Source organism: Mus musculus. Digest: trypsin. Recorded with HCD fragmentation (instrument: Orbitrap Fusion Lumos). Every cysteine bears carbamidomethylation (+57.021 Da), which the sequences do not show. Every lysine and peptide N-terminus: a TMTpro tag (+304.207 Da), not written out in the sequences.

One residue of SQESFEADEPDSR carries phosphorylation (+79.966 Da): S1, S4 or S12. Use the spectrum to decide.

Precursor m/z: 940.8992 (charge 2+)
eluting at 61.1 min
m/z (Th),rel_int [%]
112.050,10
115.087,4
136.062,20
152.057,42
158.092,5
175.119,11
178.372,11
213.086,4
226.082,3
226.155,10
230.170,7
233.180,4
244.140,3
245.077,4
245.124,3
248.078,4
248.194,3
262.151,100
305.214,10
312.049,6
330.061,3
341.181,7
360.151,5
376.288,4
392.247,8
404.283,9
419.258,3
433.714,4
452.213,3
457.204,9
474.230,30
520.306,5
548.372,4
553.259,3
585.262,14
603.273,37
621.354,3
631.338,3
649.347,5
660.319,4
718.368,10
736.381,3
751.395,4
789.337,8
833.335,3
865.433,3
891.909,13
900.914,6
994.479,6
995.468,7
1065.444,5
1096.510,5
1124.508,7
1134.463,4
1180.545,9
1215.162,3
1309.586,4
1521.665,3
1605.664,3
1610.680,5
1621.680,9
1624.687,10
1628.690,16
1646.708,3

Supporting ion data: b(1) at 392.247, b(2) at 520.306 and b(3) at 649.347. Fit: S4, not S1. It is S4, and not S12, that fits y(2) at 262.151, y(4) at 474.230 and y(5) at 603.273. S4 is the modified position, so the peptide reads SQES(+79.97)FEADEPDSR.

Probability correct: 99%
Explained peaks: 158.092 [y(1)-NH3]; 175.119 [y(1)]; 213.086 [internal PD]; 244.140 [y(2)-H2O]; 245.077 [internal DE]; 245.124 [y(2)-NH3]; 262.151 [y(2)]; 305.214 [whole tag]; 360.151 [y(3)-NH3]; 392.247 [b(1)]; 457.204 [y(4)-NH3]; 474.230 [y(4)]; 520.306 [b(2)]; 585.262 [y(5)-H2O]; 603.273 [y(5)]; 621.354 [a(3)]; 631.338 [b(3)-H2O]; 649.347 [b(3)]; 718.368 [b(4)-H3PO4]; 789.337 [y(7)]; 865.433 [b(5)-H3PO4]; 891.909 [parent-H3PO4++]; 994.479 [b(6)-H3PO4]; 1065.444 [y(9)]; 1134.463 [y(10)-H3PO4]; 1180.545 [b(8)-H3PO4]; 1309.586 [b(9)-H3PO4]; 1521.665 [b(11)-H3PO4]